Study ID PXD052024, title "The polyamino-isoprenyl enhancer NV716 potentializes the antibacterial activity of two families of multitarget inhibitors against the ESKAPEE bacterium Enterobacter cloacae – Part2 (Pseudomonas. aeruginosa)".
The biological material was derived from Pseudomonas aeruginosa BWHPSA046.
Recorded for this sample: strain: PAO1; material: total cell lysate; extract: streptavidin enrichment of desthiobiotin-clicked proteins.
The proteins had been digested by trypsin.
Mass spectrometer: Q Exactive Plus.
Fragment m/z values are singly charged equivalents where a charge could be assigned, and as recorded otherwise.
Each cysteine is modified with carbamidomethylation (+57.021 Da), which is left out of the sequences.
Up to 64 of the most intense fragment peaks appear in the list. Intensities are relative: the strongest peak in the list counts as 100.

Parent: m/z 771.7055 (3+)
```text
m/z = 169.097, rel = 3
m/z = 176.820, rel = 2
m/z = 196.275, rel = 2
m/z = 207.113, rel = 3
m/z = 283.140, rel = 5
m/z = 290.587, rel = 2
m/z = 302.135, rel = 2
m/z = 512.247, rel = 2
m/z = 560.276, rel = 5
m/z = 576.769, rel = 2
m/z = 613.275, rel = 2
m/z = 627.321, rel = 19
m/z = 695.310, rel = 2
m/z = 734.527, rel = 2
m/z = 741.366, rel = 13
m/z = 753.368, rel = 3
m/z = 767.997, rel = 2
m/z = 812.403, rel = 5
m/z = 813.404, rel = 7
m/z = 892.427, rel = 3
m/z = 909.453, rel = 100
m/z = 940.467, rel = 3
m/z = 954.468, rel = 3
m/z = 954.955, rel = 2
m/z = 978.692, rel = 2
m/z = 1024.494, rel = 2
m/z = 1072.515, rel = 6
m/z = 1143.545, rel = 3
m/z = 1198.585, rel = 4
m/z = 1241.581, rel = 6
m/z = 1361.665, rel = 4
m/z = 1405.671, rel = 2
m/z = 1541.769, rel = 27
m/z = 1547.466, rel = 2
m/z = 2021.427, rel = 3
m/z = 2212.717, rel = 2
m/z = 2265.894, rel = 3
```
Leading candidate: FVDNHGK[Carbamyl]VTEAYPANPNGSPR
Reliability: long shot
Not ruled out: -
Measured neutral mass: 2312.095 Da
Annotation: y6 627.321, y7 +N 741.366, y8 +A 812.403, y9 +P 909.453, y10 +Y 1072.515, y11 +A 1143.545, b5 613.275, b8 +GK[Carbamyl]V 940.467, b11 +TEA 1241.581, b16²⁺ 892.427, y15-H2O²⁺ 813.404, b9-NH3 1024.494, b9-H2O²⁺ 512.247, b10-H2O²⁺ 576.769, internal PA 169.097, internal PAN 283.140, internal TEA 302.135